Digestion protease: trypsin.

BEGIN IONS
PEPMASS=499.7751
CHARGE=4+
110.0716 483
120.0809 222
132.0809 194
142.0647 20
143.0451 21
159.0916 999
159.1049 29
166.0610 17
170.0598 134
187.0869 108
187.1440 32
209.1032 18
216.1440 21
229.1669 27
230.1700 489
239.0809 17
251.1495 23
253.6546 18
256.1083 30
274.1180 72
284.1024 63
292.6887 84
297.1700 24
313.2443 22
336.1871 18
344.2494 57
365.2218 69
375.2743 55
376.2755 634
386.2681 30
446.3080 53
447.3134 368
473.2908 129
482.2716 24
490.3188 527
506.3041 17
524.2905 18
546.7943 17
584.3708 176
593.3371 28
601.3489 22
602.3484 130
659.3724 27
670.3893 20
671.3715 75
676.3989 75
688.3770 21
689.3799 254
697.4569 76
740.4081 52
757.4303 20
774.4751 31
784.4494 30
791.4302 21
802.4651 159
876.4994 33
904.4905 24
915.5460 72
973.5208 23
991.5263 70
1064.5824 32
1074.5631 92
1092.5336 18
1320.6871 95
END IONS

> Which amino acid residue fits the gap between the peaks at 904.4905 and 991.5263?
The residue mass of serine (S) is 87.0320, which matches the gap of 87.0358.

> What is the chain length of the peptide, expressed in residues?
The peptide has 12 residues.

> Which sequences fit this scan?
[+229.1629]-RHSFFSTIDWNK[+229.1629]
Estimated probability: 0.99
Alternatives: none in contention

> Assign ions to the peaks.
| m/z | ion |
|---|---|
| 376.2755 | y1 +K[+229.1629] |
| 490.3188 | y2 +N |
| 676.3989 | y3 +W |
| 791.4302 | y4 +D |
| 386.2681 | b1 +[+229.1629]-R |
| 757.4303 | b4 +HSF |
| 904.4905 | b5 +F |
| 991.5263 | b6 +S |
| 546.7943 | b7++ +T |
| 1320.6871 | b9 +ID |
| 473.2908 | y2-NH3 |
| 659.3724 | y3-NH3 |
| 506.3041 | b2-NH3 |
| 253.6546 | b2-NH3++ |
| 593.3371 | b3-NH3 |
| 297.1700 | b3-NH3++ |
| 740.4081 | b4-NH3 |
| 973.5208 | b6-H2O |
| 1074.5631 | b7-H2O |
| 876.4994 | a5 |
| 110.0716 | immonium H |
| 120.0809 | immonium F |
| 159.0916 | immonium W |
| 230.1700 | intact tag |

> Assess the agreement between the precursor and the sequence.
Compared with the calculated m/z (499.7756), the error amounts to -1.0 ppm.

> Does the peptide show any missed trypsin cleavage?
Total missed: 1 (after R1).

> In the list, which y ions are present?
y1, y2, y3 and y4.

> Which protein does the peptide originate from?
Ribosomal protein S6 kinase alpha-3 (RPS6KA3, P51812), residues 323 to 334.